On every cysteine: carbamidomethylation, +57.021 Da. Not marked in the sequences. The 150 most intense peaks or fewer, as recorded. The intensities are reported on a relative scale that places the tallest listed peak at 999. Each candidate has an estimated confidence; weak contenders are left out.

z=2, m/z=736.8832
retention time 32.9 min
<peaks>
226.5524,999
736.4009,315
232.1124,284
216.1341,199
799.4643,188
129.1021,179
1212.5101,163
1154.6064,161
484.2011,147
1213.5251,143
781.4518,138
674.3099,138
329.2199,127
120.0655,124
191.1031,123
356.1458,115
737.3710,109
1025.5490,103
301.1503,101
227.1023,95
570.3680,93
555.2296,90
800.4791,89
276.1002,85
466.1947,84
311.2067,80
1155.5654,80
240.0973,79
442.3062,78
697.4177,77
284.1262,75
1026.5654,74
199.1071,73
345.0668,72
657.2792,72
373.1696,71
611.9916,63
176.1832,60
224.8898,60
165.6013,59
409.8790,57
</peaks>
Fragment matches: y_1 120.0655 | y_2 191.1031 | y_6 674.3099 | b_2 216.1341 | b_3 329.2199 | b_4 442.3062 | b_6 570.3680 | b_8 799.4643 | b_10 1025.5490 | b_11 1154.6064 | y_3-H2O 301.1503 | y_6-NH3 657.2792 | b_2-NH3 199.1071 | b_3-H2O 311.2067 | b_8-H2O 781.4518 | internal PEE 356.1458 | internal PEEQ 484.2011
Proposed peptide: SKLIGAQTPEEQAT
Certainty: high, 99%
Modified residues: none
Formula: C62H105N17O24
Theoretical neutral mass: 1471.7518 Da
Precursor mass error: +0.0 ppm
Matched intensity: 37%
Bond coverage: 9 of 13
Source protein: LemA family protein (Ferpe_1970, H9UES5)
Taxon: Fervidobacterium pennivorans
Peptide ends: one end was not made by the enzyme

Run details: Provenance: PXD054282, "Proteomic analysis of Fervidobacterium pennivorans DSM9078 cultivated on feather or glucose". The sample is from Fervidobacterium pennivorans DSM 9078. Proteins were proteolysed with trypsin. The mass spectrometer used for acquisition was Orbitrap Exploris 480.